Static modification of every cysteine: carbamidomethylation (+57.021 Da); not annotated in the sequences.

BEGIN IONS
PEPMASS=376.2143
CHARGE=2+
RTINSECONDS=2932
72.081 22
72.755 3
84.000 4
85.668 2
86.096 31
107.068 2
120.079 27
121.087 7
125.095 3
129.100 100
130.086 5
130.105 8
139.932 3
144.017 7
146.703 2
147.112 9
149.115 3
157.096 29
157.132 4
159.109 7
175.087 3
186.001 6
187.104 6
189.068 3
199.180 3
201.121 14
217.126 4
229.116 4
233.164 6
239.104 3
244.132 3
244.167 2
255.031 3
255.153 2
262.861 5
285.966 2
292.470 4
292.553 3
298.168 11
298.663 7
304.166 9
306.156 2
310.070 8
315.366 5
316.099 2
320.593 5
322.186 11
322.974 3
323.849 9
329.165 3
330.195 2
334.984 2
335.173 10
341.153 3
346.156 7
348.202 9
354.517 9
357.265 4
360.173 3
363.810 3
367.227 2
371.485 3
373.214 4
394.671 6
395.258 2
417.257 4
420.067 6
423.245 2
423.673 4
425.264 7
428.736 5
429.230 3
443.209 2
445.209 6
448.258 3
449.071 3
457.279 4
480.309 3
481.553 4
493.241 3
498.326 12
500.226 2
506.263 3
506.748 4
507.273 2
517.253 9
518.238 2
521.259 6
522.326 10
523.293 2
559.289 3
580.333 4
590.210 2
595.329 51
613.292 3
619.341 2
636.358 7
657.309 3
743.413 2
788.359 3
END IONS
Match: GVFLGMK, probability 0.70
Neutral mass: 750.414 Da
Peaks accounted for: imm. V = 72.081, imm. L/I = 86.096, imm. F = 120.079, a2 = 129.100, y1-NH3 = 130.086, y1 = 147.112, b2 = 157.096, GM internal = 189.068, y5(2+) = 298.168, b3 = 304.166, y3 = 335.173, b4 = 417.257, y4 = 448.258, y5 = 595.329

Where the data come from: In terms of species, the sample is from Morus alba. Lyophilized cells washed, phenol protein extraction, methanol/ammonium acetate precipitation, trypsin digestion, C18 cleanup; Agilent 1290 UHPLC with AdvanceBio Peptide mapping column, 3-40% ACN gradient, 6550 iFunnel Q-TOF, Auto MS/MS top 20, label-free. The sample: material: suspension culture cells; extract: total protein, phenol extraction, tryptic digest. The enzyme used for digestion was trypsin. Instrument used: 6550 iFunnel Q-TOF LC/MS. Fragmentation used: CID.